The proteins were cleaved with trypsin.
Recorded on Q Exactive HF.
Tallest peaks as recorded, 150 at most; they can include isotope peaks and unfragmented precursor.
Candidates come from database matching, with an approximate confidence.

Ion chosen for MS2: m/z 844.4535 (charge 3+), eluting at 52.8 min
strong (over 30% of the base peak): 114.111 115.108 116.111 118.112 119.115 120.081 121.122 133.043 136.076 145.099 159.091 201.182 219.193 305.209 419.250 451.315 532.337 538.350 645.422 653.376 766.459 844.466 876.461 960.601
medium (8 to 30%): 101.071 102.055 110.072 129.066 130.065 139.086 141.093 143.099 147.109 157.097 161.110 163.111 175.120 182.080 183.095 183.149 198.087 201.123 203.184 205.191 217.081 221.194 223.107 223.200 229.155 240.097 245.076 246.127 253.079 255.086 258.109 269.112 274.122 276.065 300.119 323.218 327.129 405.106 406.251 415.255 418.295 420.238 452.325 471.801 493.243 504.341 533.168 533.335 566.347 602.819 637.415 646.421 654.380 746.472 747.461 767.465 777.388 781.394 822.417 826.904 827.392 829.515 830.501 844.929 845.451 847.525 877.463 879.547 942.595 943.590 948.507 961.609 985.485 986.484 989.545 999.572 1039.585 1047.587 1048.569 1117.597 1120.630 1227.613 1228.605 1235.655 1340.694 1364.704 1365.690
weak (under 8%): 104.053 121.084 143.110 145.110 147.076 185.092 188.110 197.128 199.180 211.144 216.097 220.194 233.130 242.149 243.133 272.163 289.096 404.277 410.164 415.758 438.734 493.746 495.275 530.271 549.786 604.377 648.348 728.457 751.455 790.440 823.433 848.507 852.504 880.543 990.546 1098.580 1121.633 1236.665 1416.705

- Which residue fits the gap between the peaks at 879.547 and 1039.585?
  The residue matching the gap of 160.038 is cysteine (C) with carbamidomethylation, residue mass 160.031.

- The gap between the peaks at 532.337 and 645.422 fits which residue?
  The match is leucine or isoleucine (L/I): gap 113.085, residue mass 113.084.

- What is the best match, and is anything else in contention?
  (+304.21)-NIITTIC(+57.02)DEQC(+57.02)ILSDK(+304.21)
Confidence in the match: almost certain, 99%

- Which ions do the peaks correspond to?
    451.315 y(1)+
  114.111 reporter ion
  115.108 reporter ion
  116.111 reporter ion
  653.376 y(3)+
  766.459 y(4)+
  645.422 b(3)+
  119.115 reporter ion
  532.337 b(2)+
  121.122 reporter ion
  118.112 reporter ion
  133.043 imm. C(cam)
  960.601 b(6)+
  419.250 b(1)+
  566.347 y(2)+
  847.525 b(5)+
  942.595 b(6)-H2O+
  746.472 b(4)+
  767.465 y(4)+ 13C
  829.515 b(5)-H2O+
  654.380 y(3)+ 13C
  405.106 internal-C(+57.02)DE
  879.547 y(5)+
  533.168 internal-C(+57.02)DEQ
  646.421 b(3)+ 13C
  101.071 imm. Q
  961.609 b(6)+ 13C
  1364.704 b(9)+
  1120.630 b(7)+
  1235.655 b(8)+
  102.055 imm. E
  1039.585 y(6)+
  504.341 a(2)+
  533.335 b(2)+ 13C
  943.590 b(6)-H2O+ 13C
  830.501 b(5)-NH3+
  1236.665 b(8)+ 13C
  728.457 b(4)-H2O+
  880.543 y(5)+ 13C
  1121.633 b(7)+ 13C
Another precursor seems to contribute: (+304.21)-DLDEVLQSETVFTNVSK(+304.21) [z=3] - y(2)+ 538.350, y(3)+ 637.415, b(3)+ 648.348, y(4)+ 751.455, b(4)+ 777.388, y(5)+ 852.504, b(5)+ 876.461, b(6)+ 989.545, y(6)+ 999.572, b(7)+ 1117.597